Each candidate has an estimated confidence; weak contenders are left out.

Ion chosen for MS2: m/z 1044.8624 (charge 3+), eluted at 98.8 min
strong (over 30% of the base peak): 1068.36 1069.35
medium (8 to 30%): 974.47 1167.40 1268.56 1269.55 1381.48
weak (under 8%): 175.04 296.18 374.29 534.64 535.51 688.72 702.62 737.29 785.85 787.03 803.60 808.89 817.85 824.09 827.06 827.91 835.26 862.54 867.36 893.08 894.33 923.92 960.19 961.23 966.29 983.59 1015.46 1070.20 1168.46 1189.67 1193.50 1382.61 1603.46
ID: LKSDAESYLGETVTSAVITVPAYFTDAQR 90%
PTMs: none; Molecular formula: C139H218N34O48; Calculated monoisotopic mass: 3131.5663 Da; Precursor error: -0.3 ppm; Cleavages seen: 9 of 28; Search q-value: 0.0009; Protein match: Chaperone protein DnaK (dnaK, D6GR87); Residues: 99-127; Protein's organism: Filifactor alocis
Marked peaks:
175.04,y1
534.64,y9²⁺
737.29,y6
817.85,b16-H2O²⁺
827.06,b16²⁺
867.36,b17-H2O²⁺
894.33,b8
923.92,b18-H2O²⁺
974.47,b19-H2O²⁺
983.59,b19²⁺
1068.36,y9
1069.35,y9 isotope
1167.40,y10
1168.46,y10 isotope
1189.67,b23-H2O²⁺
1193.50,b11
1268.56,y11
1269.55,y11 isotope
1381.48,y12
1382.61,y12 isotope

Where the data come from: The sample under study is from Filifactor alocis. Sample details: material: cells; medium: fastidious anaerobe agar; time: 3 days; extract: tryptic digest (PreOmics iST). The peptides result from digestion with trypsin. Note that the data were acquired on Orbitrap Fusion with HCD fragmentation. Fragment tolerance: 0.5 m/z.